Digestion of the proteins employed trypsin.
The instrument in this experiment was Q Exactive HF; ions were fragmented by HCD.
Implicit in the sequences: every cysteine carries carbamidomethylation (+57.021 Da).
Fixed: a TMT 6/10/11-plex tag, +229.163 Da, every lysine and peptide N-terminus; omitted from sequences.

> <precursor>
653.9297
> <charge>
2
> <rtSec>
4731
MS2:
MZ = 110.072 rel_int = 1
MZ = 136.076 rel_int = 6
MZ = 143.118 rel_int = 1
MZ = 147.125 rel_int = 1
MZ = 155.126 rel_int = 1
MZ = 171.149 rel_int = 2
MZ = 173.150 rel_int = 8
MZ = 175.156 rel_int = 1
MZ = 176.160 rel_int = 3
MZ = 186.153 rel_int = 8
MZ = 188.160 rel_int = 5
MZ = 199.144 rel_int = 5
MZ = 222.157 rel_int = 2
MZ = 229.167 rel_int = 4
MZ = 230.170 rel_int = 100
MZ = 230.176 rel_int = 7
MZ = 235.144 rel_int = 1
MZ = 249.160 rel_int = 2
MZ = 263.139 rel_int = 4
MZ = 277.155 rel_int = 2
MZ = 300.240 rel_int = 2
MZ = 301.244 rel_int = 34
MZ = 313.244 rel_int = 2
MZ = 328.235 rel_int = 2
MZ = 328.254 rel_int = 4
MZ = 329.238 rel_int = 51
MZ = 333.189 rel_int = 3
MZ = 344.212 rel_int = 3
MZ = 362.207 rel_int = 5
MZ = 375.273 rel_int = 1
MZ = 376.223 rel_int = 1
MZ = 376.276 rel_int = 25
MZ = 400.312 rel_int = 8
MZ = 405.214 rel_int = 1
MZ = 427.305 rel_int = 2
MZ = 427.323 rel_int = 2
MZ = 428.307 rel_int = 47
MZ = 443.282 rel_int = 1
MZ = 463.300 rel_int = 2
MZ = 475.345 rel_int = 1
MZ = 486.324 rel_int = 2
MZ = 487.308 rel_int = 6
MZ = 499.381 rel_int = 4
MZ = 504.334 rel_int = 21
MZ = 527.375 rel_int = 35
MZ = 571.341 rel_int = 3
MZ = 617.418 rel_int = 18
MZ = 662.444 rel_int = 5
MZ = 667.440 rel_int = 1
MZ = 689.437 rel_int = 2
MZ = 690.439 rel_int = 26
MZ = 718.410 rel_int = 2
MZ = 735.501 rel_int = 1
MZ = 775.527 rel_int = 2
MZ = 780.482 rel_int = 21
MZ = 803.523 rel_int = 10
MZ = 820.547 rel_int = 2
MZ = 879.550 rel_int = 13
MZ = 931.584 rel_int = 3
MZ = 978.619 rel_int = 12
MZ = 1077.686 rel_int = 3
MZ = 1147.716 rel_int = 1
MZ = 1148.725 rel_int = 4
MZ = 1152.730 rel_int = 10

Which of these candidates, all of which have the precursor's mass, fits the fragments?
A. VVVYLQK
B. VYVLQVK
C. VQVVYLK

The answer is A.

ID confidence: 99%
Peak identities:
m/z 376.28: y1
m/z 504.33: y2
m/z 617.42: y3
m/z 780.48: y4
m/z 879.55: y5
m/z 978.62: y6
m/z 329.24: b1
m/z 428.31: b2
m/z 527.38: b3
m/z 690.44: b4
m/z 803.52: b5
m/z 931.58: b6
m/z 486.32: y2-H2O
m/z 487.31: y2-NH3
m/z 301.24: a1
m/z 400.31: a2
m/z 499.38: a3
m/z 662.44: a4
m/z 775.53: a5
m/z 171.15: int VV-CO
m/z 199.14: int VV
m/z 235.14: int VY-CO
m/z 249.16: int YL-CO
m/z 263.14: int VY
m/z 277.16: int YL
m/z 362.21: int VVY
m/z 376.22: int VYL
m/z 405.21: int YLQ
m/z 136.08: immonium Y
m/z 230.17: cleaved tag